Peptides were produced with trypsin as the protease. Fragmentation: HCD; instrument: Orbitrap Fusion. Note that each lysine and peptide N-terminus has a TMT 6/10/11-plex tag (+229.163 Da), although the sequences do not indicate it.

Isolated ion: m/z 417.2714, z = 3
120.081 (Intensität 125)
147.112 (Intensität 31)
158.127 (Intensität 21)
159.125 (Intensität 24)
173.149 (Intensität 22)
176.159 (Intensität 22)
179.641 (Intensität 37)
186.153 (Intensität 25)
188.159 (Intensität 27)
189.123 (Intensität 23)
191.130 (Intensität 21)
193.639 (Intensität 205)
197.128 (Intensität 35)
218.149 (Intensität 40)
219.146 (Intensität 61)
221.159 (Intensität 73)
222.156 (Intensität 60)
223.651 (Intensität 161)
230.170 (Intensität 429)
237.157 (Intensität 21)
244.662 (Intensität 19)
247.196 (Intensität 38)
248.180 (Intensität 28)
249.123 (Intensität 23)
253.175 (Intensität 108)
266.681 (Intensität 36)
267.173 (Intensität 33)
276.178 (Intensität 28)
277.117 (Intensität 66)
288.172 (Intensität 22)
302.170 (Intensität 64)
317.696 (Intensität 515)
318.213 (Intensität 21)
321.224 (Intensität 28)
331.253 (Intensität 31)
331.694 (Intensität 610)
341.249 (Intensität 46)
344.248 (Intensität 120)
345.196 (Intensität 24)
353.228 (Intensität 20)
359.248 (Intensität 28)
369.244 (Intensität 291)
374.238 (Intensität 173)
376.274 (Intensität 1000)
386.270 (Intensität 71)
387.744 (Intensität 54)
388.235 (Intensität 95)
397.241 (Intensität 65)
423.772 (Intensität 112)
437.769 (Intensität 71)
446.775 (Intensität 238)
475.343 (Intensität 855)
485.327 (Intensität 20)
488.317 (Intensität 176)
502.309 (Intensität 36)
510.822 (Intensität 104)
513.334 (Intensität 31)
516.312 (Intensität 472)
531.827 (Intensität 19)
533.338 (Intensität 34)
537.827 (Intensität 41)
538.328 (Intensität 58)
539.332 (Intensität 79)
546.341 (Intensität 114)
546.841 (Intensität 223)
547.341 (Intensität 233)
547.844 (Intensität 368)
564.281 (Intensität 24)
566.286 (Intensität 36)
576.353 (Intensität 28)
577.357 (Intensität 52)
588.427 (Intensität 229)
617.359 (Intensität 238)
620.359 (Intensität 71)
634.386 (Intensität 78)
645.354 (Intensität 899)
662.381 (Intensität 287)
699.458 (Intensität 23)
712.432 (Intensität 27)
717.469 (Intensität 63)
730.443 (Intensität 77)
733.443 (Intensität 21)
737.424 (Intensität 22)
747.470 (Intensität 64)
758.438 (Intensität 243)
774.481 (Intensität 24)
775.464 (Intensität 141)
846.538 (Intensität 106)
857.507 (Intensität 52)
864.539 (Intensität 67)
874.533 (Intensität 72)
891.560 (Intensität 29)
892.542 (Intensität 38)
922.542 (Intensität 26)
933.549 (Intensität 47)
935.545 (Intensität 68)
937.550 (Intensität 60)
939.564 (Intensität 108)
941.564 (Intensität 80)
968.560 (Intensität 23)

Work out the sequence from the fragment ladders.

Given a precursor m/z of 417.2714 and a charge of 3+, the neutral mass equals 1248.792 Da.

Reading the y ions from the C-terminus, with water plus a proton (19.018) as the start:
y1 376.274: +357.256 = K(+229.16)
y2 475.343: +99.069 = V
y3 588.427: +113.084 = L/I
y4 717.469: +129.042 = E
y5 864.539: +147.070 = F
Beyond the last y ion, up to the whole peptide (MH+): 385.26 = possibly R, or G + V, after taking off the terminal +229.16 (order not shown)

b ladder (N-terminus first), start = proton (1.007):
b(n) 662.381: +661.374 = residues not identified by this step
b(n) 775.464: +113.083 = L/I
b(n) 874.533: +99.069 = V
Last b ion to MH+ minus water: 357.26 = K(+229.16)

Partial sequence: {385.26}FELVK. Mass does not tell L from I, so L stands for either.

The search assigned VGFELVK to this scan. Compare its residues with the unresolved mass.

(tmt)-VG accounts for the 385.26 gap (calc. 385.253).
Peptide mass: 1248.785 Da (calculated).

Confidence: good
Peak identities: {"120.081": "imm. F", "230.170": "cleaved tag", "359.248": "y1-NH3", "376.274": "y1", "423.772": "y5-H2O++", "475.343": "y2", "588.427": "y3", "662.381": "b4", "699.458": "y4-H2O", "717.469": "y4", "775.464": "b5", "846.538": "y5-H2O", "864.539": "y5", "874.533": "b6"}